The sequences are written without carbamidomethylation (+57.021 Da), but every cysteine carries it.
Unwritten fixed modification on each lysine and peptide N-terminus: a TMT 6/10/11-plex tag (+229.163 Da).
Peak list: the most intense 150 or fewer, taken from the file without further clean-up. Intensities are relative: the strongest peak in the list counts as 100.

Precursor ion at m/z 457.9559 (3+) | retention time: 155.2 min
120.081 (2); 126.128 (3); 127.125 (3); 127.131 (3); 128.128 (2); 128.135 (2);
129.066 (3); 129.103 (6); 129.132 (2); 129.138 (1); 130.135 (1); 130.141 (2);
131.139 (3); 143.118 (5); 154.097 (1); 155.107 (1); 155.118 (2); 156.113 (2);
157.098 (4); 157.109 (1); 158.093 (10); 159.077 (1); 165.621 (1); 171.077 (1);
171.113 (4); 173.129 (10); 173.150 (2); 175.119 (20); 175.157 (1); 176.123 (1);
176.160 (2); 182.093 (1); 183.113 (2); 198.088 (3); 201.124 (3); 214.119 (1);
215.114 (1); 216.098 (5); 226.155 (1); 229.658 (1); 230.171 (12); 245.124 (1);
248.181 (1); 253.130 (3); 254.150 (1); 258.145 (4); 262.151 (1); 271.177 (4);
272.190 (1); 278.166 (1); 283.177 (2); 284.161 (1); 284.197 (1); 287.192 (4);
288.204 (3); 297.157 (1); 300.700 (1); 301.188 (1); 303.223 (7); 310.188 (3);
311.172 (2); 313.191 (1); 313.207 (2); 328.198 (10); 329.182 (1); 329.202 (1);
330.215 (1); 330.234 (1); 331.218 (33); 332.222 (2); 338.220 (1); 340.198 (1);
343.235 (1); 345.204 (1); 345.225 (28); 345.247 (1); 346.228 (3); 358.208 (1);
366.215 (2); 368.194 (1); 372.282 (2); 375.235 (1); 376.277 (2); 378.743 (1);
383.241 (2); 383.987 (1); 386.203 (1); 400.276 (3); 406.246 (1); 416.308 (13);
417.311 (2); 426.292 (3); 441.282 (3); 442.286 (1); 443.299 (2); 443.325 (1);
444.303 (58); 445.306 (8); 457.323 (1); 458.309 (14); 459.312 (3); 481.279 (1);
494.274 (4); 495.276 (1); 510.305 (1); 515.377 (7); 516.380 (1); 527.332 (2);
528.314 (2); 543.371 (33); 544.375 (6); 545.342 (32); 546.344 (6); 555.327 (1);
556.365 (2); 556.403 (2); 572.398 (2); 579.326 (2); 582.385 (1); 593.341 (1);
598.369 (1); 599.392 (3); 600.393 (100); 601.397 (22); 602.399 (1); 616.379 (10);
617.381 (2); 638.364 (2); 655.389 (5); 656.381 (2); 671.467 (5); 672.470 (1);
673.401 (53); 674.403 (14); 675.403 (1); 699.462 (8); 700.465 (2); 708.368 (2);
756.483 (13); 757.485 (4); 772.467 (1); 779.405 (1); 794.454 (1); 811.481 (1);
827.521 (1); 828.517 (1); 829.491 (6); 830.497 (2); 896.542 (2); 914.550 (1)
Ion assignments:
* 175.119 = y1
* 288.204 = y2
* 345.225 = y3
* 229.658 = y4^2
* 545.342 = y5
* 616.379 = y6
* 673.401 = y7
* 772.467 = y8
* 829.491 = y9
* 310.188 = y10^3
* 331.218 = b1
* 444.303 = b2
* 543.371 = b3
* 600.393 = b4
* 699.462 = b5
* 756.483 = b6
* 827.521 = b7
* 914.550 = b8
* 157.109 = y1-H2O
* 158.093 = y1-NH3
* 271.177 = y2-NH3
* 328.198 = y3-NH3
* 441.282 = y4-NH3
* 527.332 = y5-H2O
* 528.314 = y5-NH3
* 598.369 = y6-H2O
* 655.389 = y7-H2O
* 811.481 = y9-H2O
* 406.246 = y9-H2O^2
* 426.292 = b2-H2O
* 582.385 = b4-H2O
* 896.542 = b8-H2O
* 303.223 = a1
* 416.308 = a2
* 515.377 = a3
* 572.398 = a4
* 671.467 = a5
* 129.066 = internal-GA
* 129.103 = internal-VG-CO
* 143.118 = internal-LG-CO
* 157.098 = internal-VG
* 159.077 = internal-AS
* 171.113 = internal-LG
* 173.129 = internal-SL-CO
* 183.113 = internal-SL-H2O
* 198.088 = internal-GAS-H2O
* 201.124 = internal-SL
* 214.119 = internal-GVG
* 216.098 = internal-GAS
* 258.145 = internal-SLG
* 284.197 = internal-LGL
* 329.182 = internal-GASL
* 230.171 = cleaved tag
* 126.128 = reporter ion
* 127.125 = reporter ion
* 127.131 = reporter ion
* 128.128 = reporter ion
* 128.135 = reporter ion
* 129.132 = reporter ion
* 129.138 = reporter ion
* 130.135 = reporter ion
* 130.141 = reporter ion
* 131.139 = reporter ion
* 176.123 = y1 M+1
* 329.202 = y3-NH3 M+1
* 332.222 = b1 M+1
* 346.228 = y3 M+1
* 417.311 = a2 M+1
* 442.286 = y4-NH3 M+1
* 445.306 = b2 M+1
* 516.380 = a3 M+1
* 544.375 = b3 M+1
* 546.344 = y5 M+1
* 601.397 = b4 M+1
* 602.399 = b4 M+2
* 617.381 = y6 M+1
* 672.470 = a5 M+1
* 674.403 = y7 M+1
* 675.403 = y7 M+2
* 700.465 = b5 M+1
* 757.485 = b6 M+1
* 828.517 = b7 M+1
* 830.497 = y9 M+1
Likeliest peptide: TLVGVGASLGLR 0.99
Mass error: +0.8 ppm
Explained intensity: 87%
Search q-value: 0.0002
Source protein: Thymidine phosphorylase (TYMP, P19971)
Position in protein: 254-265
Protein's organism: Homo sapiens
Residues whose order the peaks leave open: none

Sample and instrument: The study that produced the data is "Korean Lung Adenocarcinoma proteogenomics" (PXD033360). Organism of origin: Homo sapiens. Protease used: trypsin. For these measurements the instrument was Q Exactive and fragmentation was done by HCD.